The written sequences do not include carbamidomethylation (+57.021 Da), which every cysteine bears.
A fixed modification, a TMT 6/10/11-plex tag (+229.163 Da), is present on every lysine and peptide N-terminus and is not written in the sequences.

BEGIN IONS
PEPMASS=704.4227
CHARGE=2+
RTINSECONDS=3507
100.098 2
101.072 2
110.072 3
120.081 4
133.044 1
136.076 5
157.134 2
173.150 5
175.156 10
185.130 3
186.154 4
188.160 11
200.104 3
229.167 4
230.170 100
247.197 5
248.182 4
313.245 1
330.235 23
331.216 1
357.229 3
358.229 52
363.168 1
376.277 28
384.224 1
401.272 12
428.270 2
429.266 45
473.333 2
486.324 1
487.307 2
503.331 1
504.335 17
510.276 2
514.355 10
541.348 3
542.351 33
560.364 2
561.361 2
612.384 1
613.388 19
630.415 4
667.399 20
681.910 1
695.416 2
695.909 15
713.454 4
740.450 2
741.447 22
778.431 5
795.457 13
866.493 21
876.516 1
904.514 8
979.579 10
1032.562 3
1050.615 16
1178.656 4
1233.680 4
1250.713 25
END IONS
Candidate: QALAQYQK (confidence 99%)
Molecular formula: C58[13C]8H108N14[15N]2O17
Theoretical neutral mass: 1406.8287 Da
Error: +1.5 ppm
Matched intensity: 81%
Backbone bonds with an ion: 7 of 7
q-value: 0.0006
Neutral mass: 1406.831 Da
Assigned peaks:
m/z 101.072: imm. Q
m/z 136.076: imm. Y
m/z 157.134: AL-CO internal
m/z 185.130: AL internal
m/z 200.104: AQ internal
m/z 230.170: intact tag
m/z 330.235: a1
m/z 358.229: b1
m/z 363.168: AQY internal
m/z 376.277: y1
m/z 384.224: ALAQ internal
m/z 401.272: a2
m/z 429.266: b2
m/z 486.324: y2-H2O
m/z 487.307: y2-NH3
m/z 504.335: y2
m/z 514.355: a3
m/z 542.351: b3
m/z 613.388: b4
m/z 667.399: y3
m/z 695.416: parent-H2O²⁺
m/z 695.909: parent-NH3²⁺
m/z 713.454: a5
m/z 741.447: b5
m/z 778.431: y4-NH3
m/z 795.457: y4
m/z 866.493: y5
m/z 876.516: a6
m/z 904.514: b6
m/z 979.579: y6
m/z 1032.562: b7
m/z 1050.615: y7

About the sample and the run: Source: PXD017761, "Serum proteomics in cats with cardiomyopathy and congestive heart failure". Sample organism: Felis catus. Digestion protease: trypsin. The experiment used Q Exactive as its mass spectrometer.